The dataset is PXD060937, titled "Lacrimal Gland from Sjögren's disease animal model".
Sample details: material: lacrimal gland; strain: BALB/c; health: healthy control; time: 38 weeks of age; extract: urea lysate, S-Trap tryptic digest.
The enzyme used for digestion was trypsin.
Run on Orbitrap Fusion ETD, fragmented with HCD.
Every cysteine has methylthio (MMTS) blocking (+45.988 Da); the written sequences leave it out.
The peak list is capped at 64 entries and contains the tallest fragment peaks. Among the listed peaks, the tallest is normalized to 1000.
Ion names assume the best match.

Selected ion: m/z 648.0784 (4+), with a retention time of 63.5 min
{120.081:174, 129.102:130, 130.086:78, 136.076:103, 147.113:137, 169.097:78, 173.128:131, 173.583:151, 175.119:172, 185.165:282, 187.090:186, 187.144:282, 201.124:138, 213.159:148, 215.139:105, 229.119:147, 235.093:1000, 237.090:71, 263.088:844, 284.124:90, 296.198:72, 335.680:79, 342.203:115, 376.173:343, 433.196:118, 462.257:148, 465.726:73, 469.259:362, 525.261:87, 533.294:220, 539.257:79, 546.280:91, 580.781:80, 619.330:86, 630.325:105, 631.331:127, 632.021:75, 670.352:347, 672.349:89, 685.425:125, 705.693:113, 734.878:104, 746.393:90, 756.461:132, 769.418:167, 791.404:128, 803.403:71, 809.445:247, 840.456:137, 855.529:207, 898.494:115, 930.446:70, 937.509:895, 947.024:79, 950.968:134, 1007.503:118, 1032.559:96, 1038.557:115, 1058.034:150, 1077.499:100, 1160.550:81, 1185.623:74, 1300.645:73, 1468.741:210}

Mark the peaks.
147.113 y1 +K, 462.257 y4 +SLD, 533.294 y5 +A, 670.352 y6 +H, 335.680 y6^2+, 769.418 y7 +V, 840.456 y8 +A, 937.509 y9 +P, 469.259 y9^2+, 1038.557 y10 +T, 1185.623 y11 +F, 1300.645 y12 +D, 1468.741 y14 +PA, 734.878 y14^2+, 803.403 y15^2+ +H, 950.968 y18^2+ +ASH, 1007.503 y19^2+ +L, 1058.034 y20^2+ +T, 705.693 y20^3+, 263.088 b2 +CL, 376.173 b3 +L, 129.102 y1-H2O, 130.086 y1-NH3, 235.093 a2, 169.097 int. PA, 173.128 int. VT-CO, 185.165 int. LV-CO, 187.144 int. TL-CO, 201.124 int. VT, 213.159 int. LV, 215.139 int. TL, 229.119 int. LD, 284.124 int. PAD, 433.196 int. ASHH, 120.081 Imm-F

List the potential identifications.
CLLVTLASHHPADFTPAVHASLDK (near certain, 99%)

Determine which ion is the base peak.
m/z 235.093 is assigned as a2, that is, the first 2 residues (CL), charge 1+, minus CO.

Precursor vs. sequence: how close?
Computed m/z 648.0793, giving -1.3 ppm error.

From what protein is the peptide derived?
Hemoglobin subunit alpha (Hba, P01942), residues 105 to 128 (shared; other genes: 5).